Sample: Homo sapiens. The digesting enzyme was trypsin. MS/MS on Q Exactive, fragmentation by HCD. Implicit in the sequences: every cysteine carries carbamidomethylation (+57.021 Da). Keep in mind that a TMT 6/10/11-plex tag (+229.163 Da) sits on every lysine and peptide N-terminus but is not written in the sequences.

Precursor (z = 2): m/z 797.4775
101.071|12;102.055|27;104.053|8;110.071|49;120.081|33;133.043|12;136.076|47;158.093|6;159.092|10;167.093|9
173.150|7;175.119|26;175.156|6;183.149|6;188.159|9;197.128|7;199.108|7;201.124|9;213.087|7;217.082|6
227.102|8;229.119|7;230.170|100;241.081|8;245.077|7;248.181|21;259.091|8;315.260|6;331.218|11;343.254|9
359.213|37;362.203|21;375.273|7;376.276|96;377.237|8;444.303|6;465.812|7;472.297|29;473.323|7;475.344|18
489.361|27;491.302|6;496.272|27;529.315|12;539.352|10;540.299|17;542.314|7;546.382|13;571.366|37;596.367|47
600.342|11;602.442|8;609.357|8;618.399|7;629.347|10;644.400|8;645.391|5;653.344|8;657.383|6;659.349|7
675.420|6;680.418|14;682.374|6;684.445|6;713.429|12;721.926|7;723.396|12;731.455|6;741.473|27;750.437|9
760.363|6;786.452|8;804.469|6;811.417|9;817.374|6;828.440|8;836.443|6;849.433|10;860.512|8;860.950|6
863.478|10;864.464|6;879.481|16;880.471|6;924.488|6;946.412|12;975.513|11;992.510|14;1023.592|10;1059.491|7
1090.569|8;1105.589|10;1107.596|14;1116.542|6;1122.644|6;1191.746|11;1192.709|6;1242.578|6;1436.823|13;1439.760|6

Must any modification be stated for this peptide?
No, none to report.

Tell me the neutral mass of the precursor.
1592.940 Da, i.e. (m/z − 1.00728) × 2.

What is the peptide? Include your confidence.
ELVYEELLK, probability 0.99

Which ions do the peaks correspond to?
230.170 = cleaved tag, 376.276 = y1+, 136.076 = Imm-Y, 359.213 = b1+, 571.366 = b3+, 472.297 = b2+, 489.361 = y2+, 102.055 = Imm-E, 992.510 = b6+, 331.218 = a1+, 1105.589 = b7+, 863.478 = b5+, 1023.592 = y6+, 602.442 = y3+, 444.303 = a2+

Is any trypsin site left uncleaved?
It has none.

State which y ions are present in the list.
y1, y2, y3 and y6.